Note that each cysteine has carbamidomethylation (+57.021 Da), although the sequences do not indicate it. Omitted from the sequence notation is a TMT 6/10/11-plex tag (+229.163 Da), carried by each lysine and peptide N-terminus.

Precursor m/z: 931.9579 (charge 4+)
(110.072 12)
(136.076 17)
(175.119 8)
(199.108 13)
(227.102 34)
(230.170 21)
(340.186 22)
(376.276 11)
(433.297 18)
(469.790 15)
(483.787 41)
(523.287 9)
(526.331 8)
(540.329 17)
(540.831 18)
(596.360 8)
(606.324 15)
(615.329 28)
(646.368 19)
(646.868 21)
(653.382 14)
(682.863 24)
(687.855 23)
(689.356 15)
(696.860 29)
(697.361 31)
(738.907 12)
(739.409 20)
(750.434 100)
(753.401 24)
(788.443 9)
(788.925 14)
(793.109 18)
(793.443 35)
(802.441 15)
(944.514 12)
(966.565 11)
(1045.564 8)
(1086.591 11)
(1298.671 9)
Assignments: 376.276 is y1, 433.297 is y2, 596.360 is y3, 653.382 is y4, 750.434 is y5, 944.514 is b6, 1045.564 is b7, 523.287 is b7^2, 615.329 is b9^2, 696.860 is b10^2, 753.401 is b11^2, 788.925 is b12^2, 606.324 is b9-H2O^2, 687.855 is b10-H2O^2, 199.108 is internal-TP, 227.102 is internal-PE, 340.186 is internal-PEI, 110.072 is immonium H, 136.076 is immonium Y, 230.170 is whole tag, 697.361 is b10^2 13C
Proposed peptide: LREVCGTPSYLAPEIIQCSM[+15.9949]DDGHPGYGK [90%]
Modifications: oxidation on M20; Chemical formula: C155[13C]8H256N40[15N]2O51S3; Theoretical neutral mass: 3723.8101 Da; Mass error: -2.0 ppm; Bond coverage: 11 of 28; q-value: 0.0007; Protein match: Phosphorylase b kinase gamma catalytic chain, skeletal muscle/heart isoform (Phkg1, P07934); Position in protein: 181-209; Species: Mus musculus; Stretches of unproven order: L1-G6, P8-S9, P13-H24

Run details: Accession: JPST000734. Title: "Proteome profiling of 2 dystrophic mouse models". Origin (species): Mus musculus. Recorded for this sample: strain: C57BL/6 background; material: tibialis anterior muscle; health: mixed: healthy and Duchenne muscular dystrophy models; multiplexed genotypes: wild type, mdx, mdx52 (3 mice each); fraction: IEF fraction 63. Enzymatic digestion was performed using trypsin. Instrument: Q Exactive; fragmentation: HCD.